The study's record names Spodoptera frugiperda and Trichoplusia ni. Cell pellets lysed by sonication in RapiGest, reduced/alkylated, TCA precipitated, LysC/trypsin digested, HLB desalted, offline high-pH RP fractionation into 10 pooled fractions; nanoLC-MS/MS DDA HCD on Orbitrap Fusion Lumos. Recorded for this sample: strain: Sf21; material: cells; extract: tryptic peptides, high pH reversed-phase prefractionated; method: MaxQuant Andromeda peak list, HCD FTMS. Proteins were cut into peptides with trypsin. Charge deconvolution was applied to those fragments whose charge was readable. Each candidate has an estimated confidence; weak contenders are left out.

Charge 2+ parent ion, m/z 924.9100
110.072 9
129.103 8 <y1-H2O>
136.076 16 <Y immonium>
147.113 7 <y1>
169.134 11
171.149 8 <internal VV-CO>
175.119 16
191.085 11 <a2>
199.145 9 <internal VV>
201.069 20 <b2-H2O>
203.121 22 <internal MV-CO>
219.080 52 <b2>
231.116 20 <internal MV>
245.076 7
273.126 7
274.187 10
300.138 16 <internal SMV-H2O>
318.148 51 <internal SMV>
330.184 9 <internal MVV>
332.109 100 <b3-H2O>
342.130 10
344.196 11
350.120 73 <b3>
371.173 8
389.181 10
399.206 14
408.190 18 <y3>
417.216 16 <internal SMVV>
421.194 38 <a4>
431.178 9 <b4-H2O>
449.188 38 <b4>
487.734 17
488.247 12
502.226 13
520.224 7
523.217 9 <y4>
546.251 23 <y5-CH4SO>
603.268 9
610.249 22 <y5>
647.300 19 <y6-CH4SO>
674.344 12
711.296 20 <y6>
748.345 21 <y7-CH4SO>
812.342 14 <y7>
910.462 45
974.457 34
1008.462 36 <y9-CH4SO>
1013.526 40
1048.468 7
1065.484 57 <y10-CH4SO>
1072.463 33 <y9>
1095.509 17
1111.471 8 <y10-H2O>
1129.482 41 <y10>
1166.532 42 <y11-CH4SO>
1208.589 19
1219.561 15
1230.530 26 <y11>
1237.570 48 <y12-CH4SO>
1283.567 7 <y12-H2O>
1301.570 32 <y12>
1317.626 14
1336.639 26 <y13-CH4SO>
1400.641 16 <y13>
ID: MSMVVATGPYTTSDNM[+15.9949]K [confident, 99%]
Modifications: oxidation on M16 | Monoisotopic mass: 1847.8104 Da | Bonds covered: 13 of 16 | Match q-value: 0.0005 | Neutral mass: 1847.805 Da | Order taken from the database: M1-S2, P9-Y10, N15-M16